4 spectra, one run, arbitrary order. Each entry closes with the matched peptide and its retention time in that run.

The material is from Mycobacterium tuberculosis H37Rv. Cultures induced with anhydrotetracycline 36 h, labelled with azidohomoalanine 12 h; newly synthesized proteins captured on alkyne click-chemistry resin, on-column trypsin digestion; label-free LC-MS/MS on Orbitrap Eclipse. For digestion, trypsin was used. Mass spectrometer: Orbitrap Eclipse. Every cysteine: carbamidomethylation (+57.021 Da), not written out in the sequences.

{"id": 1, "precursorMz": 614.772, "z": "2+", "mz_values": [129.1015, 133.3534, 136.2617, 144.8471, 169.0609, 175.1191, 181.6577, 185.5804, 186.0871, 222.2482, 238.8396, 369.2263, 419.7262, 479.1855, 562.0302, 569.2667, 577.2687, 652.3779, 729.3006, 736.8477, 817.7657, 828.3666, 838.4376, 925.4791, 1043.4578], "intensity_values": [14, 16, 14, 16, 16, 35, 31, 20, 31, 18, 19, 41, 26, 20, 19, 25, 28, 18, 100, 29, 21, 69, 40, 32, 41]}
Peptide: GQSQVCGSSYR - 99%
Peak identities:
169.0609 b2-NH3
175.1191 y1
186.0871 b2
569.2667 y5
729.3006 y6
828.3666 y7
1043.4578 y9
Elution time: 26.9 minutes

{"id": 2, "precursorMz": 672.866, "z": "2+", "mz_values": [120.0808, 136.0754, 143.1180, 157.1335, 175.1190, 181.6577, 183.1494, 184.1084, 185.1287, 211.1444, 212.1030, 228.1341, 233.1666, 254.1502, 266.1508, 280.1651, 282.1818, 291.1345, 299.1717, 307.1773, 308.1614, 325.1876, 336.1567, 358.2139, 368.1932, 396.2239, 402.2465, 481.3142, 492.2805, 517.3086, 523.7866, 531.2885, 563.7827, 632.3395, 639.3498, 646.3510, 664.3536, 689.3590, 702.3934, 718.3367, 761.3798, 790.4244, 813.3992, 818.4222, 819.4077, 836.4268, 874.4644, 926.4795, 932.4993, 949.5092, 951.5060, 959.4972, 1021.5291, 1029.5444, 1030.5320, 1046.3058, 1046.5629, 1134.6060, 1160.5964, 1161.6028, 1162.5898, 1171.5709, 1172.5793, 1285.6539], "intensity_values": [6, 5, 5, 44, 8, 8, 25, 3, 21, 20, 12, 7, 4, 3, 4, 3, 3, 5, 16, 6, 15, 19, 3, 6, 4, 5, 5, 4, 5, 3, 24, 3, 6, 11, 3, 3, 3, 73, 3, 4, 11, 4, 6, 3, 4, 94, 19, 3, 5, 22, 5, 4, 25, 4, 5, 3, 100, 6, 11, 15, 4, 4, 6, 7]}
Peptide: ALNPLFGTENLR - 99%
Peak identities:
120.0808 imm(F)
157.1335 a2
175.1190 y1
183.1494 internal PL-CO
184.1084 internal NP-CO
185.1287 b2
211.1444 internal PL
212.1030 internal NP
228.1341 internal LN
299.1717 b3
325.1876 internal LNP
358.2139 internal PLF
396.2239 b4
402.2465 y3
492.2805 b5-NH3
523.7866 y9^2
531.2885 y4
632.3395 y5
639.3498 b6-NH3
664.3536 parent-NH3^2
689.3590 y6
818.4222 y7-H2O
819.4077 y7-NH3
836.4268 y7
949.5092 y8
1029.5444 y9-NH3
1046.5629 y9
1160.5964 y10
1161.6028 y10 13C
Elution time: 90.0 minutes

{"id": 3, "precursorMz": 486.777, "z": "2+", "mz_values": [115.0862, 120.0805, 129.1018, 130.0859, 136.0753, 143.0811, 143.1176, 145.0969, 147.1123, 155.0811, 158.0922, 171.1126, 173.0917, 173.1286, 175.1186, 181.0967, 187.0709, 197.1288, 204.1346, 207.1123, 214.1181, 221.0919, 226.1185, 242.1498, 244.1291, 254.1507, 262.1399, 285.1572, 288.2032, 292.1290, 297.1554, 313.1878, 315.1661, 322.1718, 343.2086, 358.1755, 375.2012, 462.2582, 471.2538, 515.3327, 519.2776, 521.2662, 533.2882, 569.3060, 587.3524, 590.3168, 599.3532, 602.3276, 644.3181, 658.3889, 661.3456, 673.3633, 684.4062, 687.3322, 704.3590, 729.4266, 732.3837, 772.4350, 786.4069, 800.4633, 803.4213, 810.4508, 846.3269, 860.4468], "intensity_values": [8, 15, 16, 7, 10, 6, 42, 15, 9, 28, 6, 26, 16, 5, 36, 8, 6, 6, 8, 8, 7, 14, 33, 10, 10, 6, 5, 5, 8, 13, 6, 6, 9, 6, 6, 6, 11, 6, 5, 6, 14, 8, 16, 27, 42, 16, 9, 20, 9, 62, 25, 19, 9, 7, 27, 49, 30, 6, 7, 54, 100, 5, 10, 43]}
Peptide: ATAAAVLAER - 99%
Peak identities:
145.0969 a2
155.0811 b2-H2O
158.0922 y1-NH3
173.0917 b2
175.1186 y1
214.1181 internal AAA
226.1185 b3-H2O
242.1498 internal AAV
244.1291 b3
297.1554 b4-H2O
313.1878 internal AAAV
315.1661 b4
358.1755 y3-NH3
375.2012 y3
471.2538 y4-NH3
587.3524 y5
658.3889 y6
729.4266 y7
800.4633 y8
Likely also present: YGALPEPAR (2+), giving b2 221.0919, b3 292.1290, y3 343.2086, y5 569.3060, y8 810.4508
Elution time: 49.4 minutes

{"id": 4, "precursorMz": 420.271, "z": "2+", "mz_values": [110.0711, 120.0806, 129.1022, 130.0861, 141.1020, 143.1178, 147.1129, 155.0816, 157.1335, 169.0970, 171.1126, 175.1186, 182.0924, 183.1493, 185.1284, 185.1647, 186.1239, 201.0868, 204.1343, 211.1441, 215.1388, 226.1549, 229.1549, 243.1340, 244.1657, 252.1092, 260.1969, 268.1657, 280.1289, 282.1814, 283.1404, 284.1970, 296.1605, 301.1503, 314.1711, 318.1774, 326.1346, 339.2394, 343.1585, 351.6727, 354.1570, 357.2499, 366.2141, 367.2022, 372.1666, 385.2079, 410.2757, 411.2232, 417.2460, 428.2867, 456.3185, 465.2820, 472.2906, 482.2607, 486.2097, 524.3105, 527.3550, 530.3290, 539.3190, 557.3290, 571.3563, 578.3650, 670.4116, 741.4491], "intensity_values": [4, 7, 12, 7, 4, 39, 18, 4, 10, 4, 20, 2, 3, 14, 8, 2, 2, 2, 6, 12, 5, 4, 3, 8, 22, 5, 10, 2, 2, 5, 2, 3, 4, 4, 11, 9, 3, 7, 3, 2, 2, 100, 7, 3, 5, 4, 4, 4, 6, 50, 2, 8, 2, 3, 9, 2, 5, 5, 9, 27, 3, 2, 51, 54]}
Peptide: QALAVLPK - 99%
Peak identities:
129.1022 y1-H2O
130.0861 y1-NH3
147.1129 y1
182.0924 b2-H2O
226.1549 y2-H2O
244.1657 y2
296.1605 b3-NH3
339.2394 y3-H2O
357.2499 y3
366.2141 b4-H2O
367.2022 b4-NH3
456.3185 y4
465.2820 b5-H2O
527.3550 y5
578.3650 b6-H2O
Likely also present: VALEAPLK (2+), giving b2 171.1126, y2 260.1969, b3 284.1970, y4 428.2867, y5 557.3290, y6 670.4116, y7 741.4491
Elution time: 61.7 minutes